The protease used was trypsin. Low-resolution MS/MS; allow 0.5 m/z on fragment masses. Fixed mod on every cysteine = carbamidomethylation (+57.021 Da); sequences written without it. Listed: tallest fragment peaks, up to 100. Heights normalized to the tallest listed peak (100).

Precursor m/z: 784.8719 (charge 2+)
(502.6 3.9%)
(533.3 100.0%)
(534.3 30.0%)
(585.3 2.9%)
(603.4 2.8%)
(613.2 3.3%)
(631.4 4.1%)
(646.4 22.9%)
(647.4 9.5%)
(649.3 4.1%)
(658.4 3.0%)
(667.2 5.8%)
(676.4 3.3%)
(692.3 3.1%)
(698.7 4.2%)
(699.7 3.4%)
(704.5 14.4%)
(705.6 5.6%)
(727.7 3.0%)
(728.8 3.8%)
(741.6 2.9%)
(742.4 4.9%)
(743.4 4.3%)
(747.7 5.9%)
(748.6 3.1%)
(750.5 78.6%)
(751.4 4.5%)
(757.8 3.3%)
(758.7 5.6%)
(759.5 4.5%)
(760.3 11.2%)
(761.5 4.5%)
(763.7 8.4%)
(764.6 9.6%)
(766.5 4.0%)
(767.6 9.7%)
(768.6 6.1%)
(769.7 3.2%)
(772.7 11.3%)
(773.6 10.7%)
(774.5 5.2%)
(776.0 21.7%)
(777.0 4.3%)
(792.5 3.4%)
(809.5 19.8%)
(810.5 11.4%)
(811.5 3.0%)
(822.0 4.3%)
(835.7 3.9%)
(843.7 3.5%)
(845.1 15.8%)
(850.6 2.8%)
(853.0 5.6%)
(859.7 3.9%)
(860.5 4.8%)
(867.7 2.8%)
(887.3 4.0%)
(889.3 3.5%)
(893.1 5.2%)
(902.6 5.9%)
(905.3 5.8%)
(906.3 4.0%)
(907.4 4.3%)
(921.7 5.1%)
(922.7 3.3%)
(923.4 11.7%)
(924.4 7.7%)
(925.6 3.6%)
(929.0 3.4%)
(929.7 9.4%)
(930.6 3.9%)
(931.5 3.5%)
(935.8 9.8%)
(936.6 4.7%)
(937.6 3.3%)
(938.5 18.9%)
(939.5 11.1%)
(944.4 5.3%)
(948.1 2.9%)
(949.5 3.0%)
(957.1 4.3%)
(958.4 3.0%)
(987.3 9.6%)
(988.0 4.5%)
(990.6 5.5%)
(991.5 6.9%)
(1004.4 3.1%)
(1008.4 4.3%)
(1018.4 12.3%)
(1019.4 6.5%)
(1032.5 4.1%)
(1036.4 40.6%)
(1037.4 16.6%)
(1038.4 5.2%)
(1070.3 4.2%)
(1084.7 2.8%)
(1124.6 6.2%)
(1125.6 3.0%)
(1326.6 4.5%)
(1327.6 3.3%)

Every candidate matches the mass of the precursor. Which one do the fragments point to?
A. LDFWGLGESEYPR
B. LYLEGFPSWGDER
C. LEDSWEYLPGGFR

C fits best.

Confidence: high, 99%
Peaks accounted for:
- y5, 533.3
- y5 iso1, 534.3
- b5-H2O, 613.2
- b5, 631.4
- y6, 646.4
- y6 iso1, 647.4
- b6-H2O, 742.4
- b6, 760.3
- p-H2O++, 776.0
- y7, 809.5
- y7 iso1, 810.5
- b7, 923.4
- b7 iso1, 924.4
- y8, 938.5
- y8 iso1, 939.5
- b8-H2O, 1018.4
- b8-H2O iso1, 1019.4
- b8, 1036.4
- b8 iso1, 1037.4
- y9, 1124.6
- y9 iso1, 1125.6
- y11, 1326.6
- y11 iso1, 1327.6